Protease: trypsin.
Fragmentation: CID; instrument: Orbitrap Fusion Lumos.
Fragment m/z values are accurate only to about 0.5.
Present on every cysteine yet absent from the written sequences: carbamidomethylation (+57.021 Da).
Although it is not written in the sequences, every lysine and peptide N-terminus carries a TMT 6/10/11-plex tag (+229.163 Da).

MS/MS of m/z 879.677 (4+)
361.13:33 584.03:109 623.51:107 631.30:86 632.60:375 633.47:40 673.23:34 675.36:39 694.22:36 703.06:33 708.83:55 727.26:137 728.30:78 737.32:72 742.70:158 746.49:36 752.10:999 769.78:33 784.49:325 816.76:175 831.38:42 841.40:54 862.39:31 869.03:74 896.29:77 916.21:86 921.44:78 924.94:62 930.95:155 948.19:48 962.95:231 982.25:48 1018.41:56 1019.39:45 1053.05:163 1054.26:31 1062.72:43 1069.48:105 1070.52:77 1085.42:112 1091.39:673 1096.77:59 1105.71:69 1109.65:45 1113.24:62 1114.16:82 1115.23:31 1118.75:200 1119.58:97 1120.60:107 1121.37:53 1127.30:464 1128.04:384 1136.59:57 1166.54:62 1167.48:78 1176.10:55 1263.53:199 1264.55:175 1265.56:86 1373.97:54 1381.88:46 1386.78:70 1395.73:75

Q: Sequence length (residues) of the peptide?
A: Its length is 31 residues.

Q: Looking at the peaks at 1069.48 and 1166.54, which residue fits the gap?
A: Between the peaks lies a gap of 97.06, matching proline (P), for which the residue mass is 97.05.

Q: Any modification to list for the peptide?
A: No, there is none to report.

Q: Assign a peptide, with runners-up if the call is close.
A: SQGEAEREEVPRPAEQTEPPPSGTPGPDDAR
Probability correct: 0.99
Other possibilities: none in contention

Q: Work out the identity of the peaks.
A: y(3) 361.13; y(12)++ 584.03; b(9)++ 623.51; b(4) 631.30; b(15)+++ or y(13)++ 632.60; y(7) 727.26; y(7) iso1 728.30; b(19)+++ 784.49; b(20)+++ 816.76; b(6) 831.38; b(15)++ 948.19; b(25)+++ or y(27)+++ 962.95; b(17)++ 1062.72; y(11) 1069.48; y(11) iso1 1070.52; b(18)++ 1127.30; y(12) 1166.54; y(13) 1263.53; y(13) iso1 1264.55

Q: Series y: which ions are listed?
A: y3, y7, y11, y12 and y13.